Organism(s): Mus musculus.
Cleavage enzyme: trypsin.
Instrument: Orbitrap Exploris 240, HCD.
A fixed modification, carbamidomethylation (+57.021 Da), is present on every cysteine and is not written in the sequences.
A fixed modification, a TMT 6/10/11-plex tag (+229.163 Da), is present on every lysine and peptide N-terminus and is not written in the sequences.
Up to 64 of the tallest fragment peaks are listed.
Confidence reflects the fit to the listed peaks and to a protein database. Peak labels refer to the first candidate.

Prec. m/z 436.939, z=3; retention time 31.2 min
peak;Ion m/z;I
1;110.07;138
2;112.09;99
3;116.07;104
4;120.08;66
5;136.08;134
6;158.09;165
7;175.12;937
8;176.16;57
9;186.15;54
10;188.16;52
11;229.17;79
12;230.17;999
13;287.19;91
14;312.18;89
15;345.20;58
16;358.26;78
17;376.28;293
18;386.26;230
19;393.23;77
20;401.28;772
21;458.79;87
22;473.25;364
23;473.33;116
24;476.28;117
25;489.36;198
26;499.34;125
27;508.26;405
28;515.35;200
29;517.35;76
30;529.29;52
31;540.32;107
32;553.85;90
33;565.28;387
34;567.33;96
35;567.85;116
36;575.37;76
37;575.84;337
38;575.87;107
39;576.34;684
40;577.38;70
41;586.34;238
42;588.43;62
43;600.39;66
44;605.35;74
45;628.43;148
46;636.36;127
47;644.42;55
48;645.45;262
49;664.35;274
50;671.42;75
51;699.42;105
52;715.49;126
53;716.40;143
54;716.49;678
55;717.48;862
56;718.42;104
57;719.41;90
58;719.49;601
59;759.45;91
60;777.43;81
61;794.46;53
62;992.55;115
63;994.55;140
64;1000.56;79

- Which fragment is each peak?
  imm. R-NH3 (112.09) | imm. Y (136.08) | y1-NH3 (158.09) | y1 (175.12) | cleaved tag (230.17) | b1 (393.23) | y5²⁺ (401.28) | y6²⁺ (458.79) | b2 (508.26) | y2-NH3 (515.35) | b3 (565.28) | b6²⁺ (567.85) | y3-NH3 (628.43) | a4 (636.36) | b4 (664.35) | b5 (777.43)

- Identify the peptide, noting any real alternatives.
  * YDGVIKR (confidence 99%)

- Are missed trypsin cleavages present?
  Total missed: 1 (after K6).

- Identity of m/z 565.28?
  At m/z 565.28: b3, corresponding to the first 3 residues (YDG), charge 1+.